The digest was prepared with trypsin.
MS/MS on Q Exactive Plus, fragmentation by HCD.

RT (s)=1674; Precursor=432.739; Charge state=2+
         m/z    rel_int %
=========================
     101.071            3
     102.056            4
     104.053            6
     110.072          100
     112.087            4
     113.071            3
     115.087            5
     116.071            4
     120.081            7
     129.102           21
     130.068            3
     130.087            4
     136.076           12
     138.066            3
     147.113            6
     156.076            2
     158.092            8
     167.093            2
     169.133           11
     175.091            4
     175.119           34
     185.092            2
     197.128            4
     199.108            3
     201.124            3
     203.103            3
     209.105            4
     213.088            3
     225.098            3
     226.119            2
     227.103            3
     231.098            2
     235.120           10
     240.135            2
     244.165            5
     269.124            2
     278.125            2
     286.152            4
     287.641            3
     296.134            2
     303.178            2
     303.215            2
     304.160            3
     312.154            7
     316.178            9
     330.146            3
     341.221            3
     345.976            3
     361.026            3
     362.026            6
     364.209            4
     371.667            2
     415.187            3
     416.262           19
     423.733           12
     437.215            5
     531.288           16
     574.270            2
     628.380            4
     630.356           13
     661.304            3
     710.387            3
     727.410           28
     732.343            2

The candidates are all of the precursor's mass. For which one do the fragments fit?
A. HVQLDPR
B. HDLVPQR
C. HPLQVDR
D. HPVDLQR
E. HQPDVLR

Option D, HPVDLQR. Matches (b and y ions) = 3 for A, 4 for B, 5 for C, 8 for D and 3 for E.

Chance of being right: 99%
Ion assignments:
mz,ion
101.071,imm. Q
110.072,imm. H
112.087,imm. R-NH3
158.092,y1-NH3
169.133,int PV-CO
175.119,y1
197.128,int PV
235.120,b2
286.152,y2-NH3
303.178,y2
312.154,int PVD
316.178,b3-H2O
364.209,y6^2
416.262,y3
423.733,prec-H2O^2
531.288,y4
630.356,y5
710.387,y6-NH3
727.410,y6